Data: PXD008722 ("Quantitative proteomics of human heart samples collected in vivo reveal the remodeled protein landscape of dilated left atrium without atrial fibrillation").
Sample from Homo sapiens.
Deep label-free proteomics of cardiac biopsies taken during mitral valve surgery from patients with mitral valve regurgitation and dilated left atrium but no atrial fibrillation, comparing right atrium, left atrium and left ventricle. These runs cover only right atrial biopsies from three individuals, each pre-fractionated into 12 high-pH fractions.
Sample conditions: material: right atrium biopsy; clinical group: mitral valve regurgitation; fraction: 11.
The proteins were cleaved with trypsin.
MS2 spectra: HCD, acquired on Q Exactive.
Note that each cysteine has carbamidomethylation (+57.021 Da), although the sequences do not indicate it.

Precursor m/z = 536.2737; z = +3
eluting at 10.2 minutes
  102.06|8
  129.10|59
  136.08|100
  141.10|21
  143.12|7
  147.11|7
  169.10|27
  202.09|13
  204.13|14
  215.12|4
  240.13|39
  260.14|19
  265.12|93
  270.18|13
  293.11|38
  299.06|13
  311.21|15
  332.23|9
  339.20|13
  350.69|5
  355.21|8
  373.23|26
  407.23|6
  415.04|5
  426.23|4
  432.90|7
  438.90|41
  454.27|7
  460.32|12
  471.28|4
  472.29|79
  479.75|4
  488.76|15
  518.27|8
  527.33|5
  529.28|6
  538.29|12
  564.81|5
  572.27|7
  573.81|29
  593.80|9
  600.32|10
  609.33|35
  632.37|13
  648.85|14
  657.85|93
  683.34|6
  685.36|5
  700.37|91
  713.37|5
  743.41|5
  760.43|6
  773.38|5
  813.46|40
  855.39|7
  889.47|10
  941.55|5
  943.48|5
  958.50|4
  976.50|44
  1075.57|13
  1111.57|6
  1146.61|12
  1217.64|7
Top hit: YEPAAVSEQGDKKGK, 0.99
Theoretical neutral mass: 1605.7999 Da; Share of listed intensity explained: 66%; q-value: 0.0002; Source protein: Sodium/potassium-transporting ATPase subunit alpha-1 (ATP1A1, P05023); Protein positions: 10-24; Taxon: Homo sapiens; Neutral mass: 1605.799 Da; Stretches of unproven order: Y1-E2, G10-D11
Peak assignments:
102.06 imm(E)
129.10 y1-H2O
136.08 imm(Y)
141.10 int(PA-CO)
147.11 y1
169.10 int(PA)
204.13 y2
240.13 int(PAA)
265.12 a2
293.11 b2
332.23 y3
339.20 int(PAAV)
426.23 int(PAAVS)
438.90 y13³⁺
460.32 y4
479.75 y9-H2O²⁺
488.76 y9²⁺
529.28 y10-H2O²⁺
538.29 y10²⁺
564.81 y11-H2O²⁺
573.81 y11²⁺
600.32 y12-H2O²⁺
609.33 y12²⁺
632.37 y6
648.85 y13-H2O²⁺
657.85 y13²⁺
713.37 y14-H2O²⁺
743.41 y7-NH3
760.43 y7
889.47 y8
958.50 y9-H2O
976.50 y9
1075.57 y10
1146.61 y11
1217.64 y12
Looks chimeric with: MKLPGRENK, charge 2, m/z 536.80; its peaks: b2 260.14, b3 373.23, y6 700.37, y7 813.46, y8 941.55